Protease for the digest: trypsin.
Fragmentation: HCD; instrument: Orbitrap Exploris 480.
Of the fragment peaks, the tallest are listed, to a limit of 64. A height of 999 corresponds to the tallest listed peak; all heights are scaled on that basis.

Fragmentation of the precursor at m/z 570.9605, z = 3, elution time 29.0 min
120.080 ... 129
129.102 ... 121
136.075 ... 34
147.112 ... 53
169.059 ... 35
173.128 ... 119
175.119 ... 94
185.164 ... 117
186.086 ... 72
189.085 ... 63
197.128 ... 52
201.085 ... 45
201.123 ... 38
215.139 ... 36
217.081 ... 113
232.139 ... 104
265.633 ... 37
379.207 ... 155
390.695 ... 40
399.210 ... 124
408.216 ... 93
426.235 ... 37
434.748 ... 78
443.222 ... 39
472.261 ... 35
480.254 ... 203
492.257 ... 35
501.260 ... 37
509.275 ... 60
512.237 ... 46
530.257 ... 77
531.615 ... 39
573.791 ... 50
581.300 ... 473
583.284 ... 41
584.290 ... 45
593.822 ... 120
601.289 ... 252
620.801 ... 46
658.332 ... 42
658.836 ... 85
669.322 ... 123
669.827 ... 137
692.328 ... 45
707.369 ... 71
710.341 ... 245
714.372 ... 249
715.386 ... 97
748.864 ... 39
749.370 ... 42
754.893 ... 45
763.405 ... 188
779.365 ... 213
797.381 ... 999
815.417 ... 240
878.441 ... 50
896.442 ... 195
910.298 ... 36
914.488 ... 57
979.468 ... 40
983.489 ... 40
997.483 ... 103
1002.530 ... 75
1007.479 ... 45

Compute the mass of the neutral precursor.
Computed: 1709.860 Da. Method: (m/z − 1.00728) × 3.

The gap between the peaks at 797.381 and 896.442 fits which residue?
Difference 99.061, in line with valine (V) (residue mass 99.068).

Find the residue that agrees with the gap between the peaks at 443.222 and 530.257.
The gap equals 87.035 and corresponds to serine (S), which has a residue mass of 87.032.

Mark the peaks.
175.119,y1
232.139,y2
379.207,y3
480.254,y4
581.300,y5
710.341,y6
797.381,y7
896.442,y8
997.483,y9
443.222,b4
530.257,b5
265.633,b5²⁺
601.289,b6
714.372,b7
815.417,b8
408.216,b8²⁺
914.488,b9
501.260,b10²⁺
692.328,y6-H2O
779.365,y7-H2O
878.441,y8-H2O
979.468,y9-H2O
512.237,b5-H2O
583.284,b6-H2O
399.210,b8-H2O²⁺
492.257,b10-H2O²⁺
173.128,TV-CO internal
189.085,SE-CO internal
197.128,LT-H2O internal
201.123,TV internal
215.139,LT internal
217.081,SE internal
120.080,imm F

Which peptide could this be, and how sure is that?
KDAQSALTVSETTFGR
Est. probability: 0.99

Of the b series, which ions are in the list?
b4, b5, b6, b7, b8, b9 and b10.

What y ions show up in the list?
y1, y2, y3, y4, y5, y6, y7, y8 and y9.

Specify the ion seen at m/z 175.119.
You are looking at y1 at m/z 175.119, which corresponds to the last residue (R), charge 1+.